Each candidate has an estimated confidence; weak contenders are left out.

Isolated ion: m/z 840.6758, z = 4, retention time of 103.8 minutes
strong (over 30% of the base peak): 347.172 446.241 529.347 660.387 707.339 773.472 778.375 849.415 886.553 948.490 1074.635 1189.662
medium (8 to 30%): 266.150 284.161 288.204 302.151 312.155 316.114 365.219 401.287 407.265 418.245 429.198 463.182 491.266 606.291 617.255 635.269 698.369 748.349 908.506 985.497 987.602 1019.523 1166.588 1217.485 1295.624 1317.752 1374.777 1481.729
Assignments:
- y2, 288.204
- y3, 401.287
- y4, 529.347
- y5, 660.387
- y6, 773.472
- y7, 886.553
- y8, 987.602
- y9, 1074.635
- y10, 1189.662
- y11, 1374.777
- y16^2, 985.497
- b6, 635.269
- b7, 748.349
- b3-18, 302.151
- b6-18, 617.255
- int DEA, 316.114
- int DEAI, 429.198
- int AFDE, 463.182
Assignment: TAFDEAIAELDTLSEESYK[+57.0215]DSTLIMQLLR [0.15]; else TAFDEAIAELDTLSE[+57.0215]ESYKDSTLIMQLLR [0.10]; else TAFDEAIAELDTLSEE[+57.0215]SYKDSTLIMQLLR [0.10]
Localization is not certain.
Neutral mass: 3358.674 Da

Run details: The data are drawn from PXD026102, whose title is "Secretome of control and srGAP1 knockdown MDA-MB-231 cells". This sample is of Homo sapiens origin. Experimental condition: strain: MDA-MB-231; material: conditioned medium (secretome); health: breast cancer; time: 48 h conditioning. The enzyme used for digestion was trypsin. Instrument used: Q Exactive HF.